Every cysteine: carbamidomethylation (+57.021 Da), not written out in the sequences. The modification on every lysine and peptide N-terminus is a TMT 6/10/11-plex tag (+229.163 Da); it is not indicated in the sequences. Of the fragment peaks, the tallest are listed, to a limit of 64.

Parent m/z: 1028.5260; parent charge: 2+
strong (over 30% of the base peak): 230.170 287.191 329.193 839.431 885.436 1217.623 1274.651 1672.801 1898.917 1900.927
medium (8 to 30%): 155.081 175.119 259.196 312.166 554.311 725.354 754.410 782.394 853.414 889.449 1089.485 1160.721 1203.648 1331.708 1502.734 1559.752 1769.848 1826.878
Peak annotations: 329.19 [y(3)]; 230.17 [cleaved tag]; 287.19 [b(1)]; 885.44 [y(19)^2+]; 1217.62 [y(13)]; 1672.80 [y(18)]; 1274.65 [b(12)]; 839.43 [b(7)]; 853.41 [y(9)]; 1502.73 [y(16)]; 754.41 [a(6)]; 1769.85 [y(19)]; 725.35 [y(7)]; 312.17 [y(3)-17]; 782.39 [b(6)]; 1203.65 [b(11)]; 259.20 [a(1)]; 1331.71 [b(13)]; 1559.75 [y(17)]; 554.31 [b(4)]; 175.12 [y(1)]; 155.08 [internal GP]
Leading candidate: GPP(ox)GPMGPPGLAGPP(ox)GEPGR (confidence 0.70)
Precursor neutral mass: 2055.037 Da

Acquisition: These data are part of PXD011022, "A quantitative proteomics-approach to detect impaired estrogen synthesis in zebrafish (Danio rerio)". The sample analysed here came from Danio rerio. Conditions of this sample: material: testis; time: 21 days exposure. Proteolysis: trypsin. The mass spectrometer used for acquisition was Q Exactive.